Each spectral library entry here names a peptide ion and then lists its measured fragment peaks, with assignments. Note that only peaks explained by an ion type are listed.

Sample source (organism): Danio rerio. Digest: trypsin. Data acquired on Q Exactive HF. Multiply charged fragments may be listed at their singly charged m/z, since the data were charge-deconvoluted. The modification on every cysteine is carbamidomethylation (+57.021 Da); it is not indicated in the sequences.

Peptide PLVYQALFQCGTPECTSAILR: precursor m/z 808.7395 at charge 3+
175.12	5	y1
183.15	5	a2
185.13	2	int(AL)
199.11	4	int(TP)
211.14	10	b2
218.06	2	int(CG)
227.10	5	int(PE)
261.16	2	int(LF)
276.14	4	int(FQ)
288.20	3	y2
292.13	1	int(YQ)
310.21	6	b3
319.11	3	int(CGT)
363.17	3	int(YQA)
401.29	2	y3
445.28	1	a4
473.28	1	b4
476.25	1	int(YQAL)
514.76	1	y9-H2O^2
559.35	3	y5
593.80	1	y11-H2O^2
601.34	5	b5
660.41	4	y6
672.37	14	b6
785.46	13	b7
820.44	18	y7
932.53	4	b8
949.48	9	y8
1046.53	100	y9
1147.58	1	y10
1186.59	4	y11-H2O
1204.60	7	y11
1346.62	2	y12-H2O
1364.62	5	y12
How sure: 99%